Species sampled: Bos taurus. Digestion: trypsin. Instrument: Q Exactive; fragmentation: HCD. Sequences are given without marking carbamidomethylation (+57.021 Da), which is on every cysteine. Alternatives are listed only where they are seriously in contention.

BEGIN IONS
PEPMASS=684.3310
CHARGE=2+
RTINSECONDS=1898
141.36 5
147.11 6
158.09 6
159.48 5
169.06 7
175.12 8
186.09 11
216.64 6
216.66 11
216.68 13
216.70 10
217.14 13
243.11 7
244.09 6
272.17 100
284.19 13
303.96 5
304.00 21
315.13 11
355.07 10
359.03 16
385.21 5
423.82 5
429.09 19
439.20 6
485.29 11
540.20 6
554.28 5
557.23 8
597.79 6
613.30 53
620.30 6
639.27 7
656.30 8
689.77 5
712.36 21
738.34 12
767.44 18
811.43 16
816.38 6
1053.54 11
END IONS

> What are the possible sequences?
- NAENQVVPEDPR	99%

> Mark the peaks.
158.09 -> a2, 169.06 -> b2-NH3, 175.12 -> y1, 186.09 -> b2, 243.11 -> int(NQ), 244.09 -> int(EN), 272.17 -> y2, 315.13 -> b3, 540.20 -> b5-NH3, 557.23 -> b5, 613.30 -> y5, 639.27 -> b6-NH3, 656.30 -> b6, 712.36 -> y6, 738.34 -> b7-NH3, 811.43 -> y7, 1053.54 -> y9

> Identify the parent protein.
Kinase D-interacting substrate of 220 kDa (KIDINS220, A0A3Q1M127), residues 1278 to 1289.